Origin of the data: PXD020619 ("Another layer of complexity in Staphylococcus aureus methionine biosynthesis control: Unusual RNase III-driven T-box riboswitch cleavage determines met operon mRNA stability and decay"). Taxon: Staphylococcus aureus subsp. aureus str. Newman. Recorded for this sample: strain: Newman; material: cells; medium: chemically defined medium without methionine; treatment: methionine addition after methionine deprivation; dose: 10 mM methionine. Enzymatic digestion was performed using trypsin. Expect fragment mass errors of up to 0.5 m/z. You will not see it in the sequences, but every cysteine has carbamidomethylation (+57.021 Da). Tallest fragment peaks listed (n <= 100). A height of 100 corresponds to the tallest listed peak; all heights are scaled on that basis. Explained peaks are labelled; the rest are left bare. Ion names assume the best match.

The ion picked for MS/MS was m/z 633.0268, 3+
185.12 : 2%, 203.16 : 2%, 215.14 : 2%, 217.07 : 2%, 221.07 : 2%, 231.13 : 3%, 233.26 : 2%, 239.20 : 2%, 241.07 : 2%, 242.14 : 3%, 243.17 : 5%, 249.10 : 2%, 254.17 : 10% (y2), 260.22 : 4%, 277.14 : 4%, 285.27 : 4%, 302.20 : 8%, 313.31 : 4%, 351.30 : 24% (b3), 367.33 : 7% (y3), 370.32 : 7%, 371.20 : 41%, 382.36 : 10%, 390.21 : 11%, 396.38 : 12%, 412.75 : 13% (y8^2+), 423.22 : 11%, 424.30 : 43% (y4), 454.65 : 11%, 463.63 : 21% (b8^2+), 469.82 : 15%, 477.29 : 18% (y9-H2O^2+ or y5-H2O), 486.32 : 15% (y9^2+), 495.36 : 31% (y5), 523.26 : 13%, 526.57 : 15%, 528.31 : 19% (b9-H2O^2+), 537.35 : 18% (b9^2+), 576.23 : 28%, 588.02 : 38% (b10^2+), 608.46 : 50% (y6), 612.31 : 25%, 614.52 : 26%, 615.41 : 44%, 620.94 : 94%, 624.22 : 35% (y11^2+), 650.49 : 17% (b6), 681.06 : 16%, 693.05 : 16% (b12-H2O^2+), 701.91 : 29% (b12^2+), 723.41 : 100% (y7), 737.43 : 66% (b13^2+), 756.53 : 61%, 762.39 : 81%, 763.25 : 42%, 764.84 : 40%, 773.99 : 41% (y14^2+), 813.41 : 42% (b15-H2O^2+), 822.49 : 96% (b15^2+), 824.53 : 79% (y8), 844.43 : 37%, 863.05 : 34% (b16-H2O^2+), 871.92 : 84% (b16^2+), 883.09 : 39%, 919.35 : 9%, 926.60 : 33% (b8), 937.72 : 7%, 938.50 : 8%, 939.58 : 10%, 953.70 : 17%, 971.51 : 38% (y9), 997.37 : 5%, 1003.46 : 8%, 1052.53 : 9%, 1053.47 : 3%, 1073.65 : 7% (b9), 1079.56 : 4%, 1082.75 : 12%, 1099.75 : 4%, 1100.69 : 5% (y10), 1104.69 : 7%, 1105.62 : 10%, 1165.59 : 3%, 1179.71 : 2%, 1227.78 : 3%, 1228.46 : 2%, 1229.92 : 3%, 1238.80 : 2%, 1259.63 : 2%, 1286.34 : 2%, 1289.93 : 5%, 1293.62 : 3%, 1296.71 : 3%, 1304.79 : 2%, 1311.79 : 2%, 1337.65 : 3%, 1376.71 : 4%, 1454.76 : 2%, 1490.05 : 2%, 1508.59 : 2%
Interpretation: K[+8.0142]TLPTTFEFTDIAGIVK[+8.0142] - fairly confident, 90% or K[+8.0142]TIPTTFEFTDIAGIVK[+8.0142] - doubtful, 10%
The I/L forms fit the peaks equally well.
Formula: C76[13C]12H141N15[15N]4O26 | Monoisotopic mass: 1896.0579 Da | Error: +0.3 ppm | Explained intensity: 54% | Backbone bonds with an ion: 12 of 16 | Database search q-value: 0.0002 | Source protein: Ribosome-binding ATPase YchF (ychF, A0A0H3K6X1) | Order not fixed by the main ion series: K1-L3, P4-T6